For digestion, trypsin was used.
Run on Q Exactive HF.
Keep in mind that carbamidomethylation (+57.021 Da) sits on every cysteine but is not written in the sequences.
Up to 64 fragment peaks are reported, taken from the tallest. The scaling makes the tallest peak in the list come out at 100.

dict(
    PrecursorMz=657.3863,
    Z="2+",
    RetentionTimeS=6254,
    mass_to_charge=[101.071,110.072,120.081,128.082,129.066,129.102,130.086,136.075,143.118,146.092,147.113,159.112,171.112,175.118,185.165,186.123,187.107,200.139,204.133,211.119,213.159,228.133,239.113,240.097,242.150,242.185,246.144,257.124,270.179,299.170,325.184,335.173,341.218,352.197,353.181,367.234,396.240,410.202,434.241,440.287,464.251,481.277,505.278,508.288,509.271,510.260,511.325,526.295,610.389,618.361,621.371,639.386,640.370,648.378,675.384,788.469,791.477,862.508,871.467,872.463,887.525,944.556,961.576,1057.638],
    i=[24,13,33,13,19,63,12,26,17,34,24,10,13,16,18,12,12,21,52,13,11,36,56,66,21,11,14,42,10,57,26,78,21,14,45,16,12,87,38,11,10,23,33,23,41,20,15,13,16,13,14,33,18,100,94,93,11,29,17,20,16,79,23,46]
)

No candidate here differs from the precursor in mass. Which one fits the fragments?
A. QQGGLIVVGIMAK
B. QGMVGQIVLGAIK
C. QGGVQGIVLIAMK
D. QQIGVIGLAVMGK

(D)
b and y ions matched to peaks: 4 for A, 1 for B, 1 for C and 13 for D.

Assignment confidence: 0.99
Peak annotations:
a1: 101.071
y1-H2O: 129.102
y1-NH3: 130.086
int(IG-CO): 143.118
y1: 147.113
int(IG): 171.112
int(VI-CO): 185.165
y2-H2O: 186.123
y2-NH3: 187.107
y2: 204.133
int(VI): 213.159
b2-H2O: 239.113
b2-NH3: 240.097
int(QI): 242.150
b2: 257.124
int(IGV): 270.179
int(QIG): 299.170
y3: 335.173
int(GLAV): 341.218
b3-H2O: 352.197
b3-NH3: 353.181
b4-NH3: 410.202
y4: 434.241
y5: 505.278
b5-H2O: 508.288
b5-NH3: 509.271
b5: 526.295
y6: 618.361
b6-H2O: 621.371
b6: 639.386
precursor-H2O^2+: 648.378
y7: 675.384
y8: 788.469
b8-H2O: 791.477
b9-H2O: 862.508
y10: 944.556
b10-H2O: 961.576
y11: 1057.638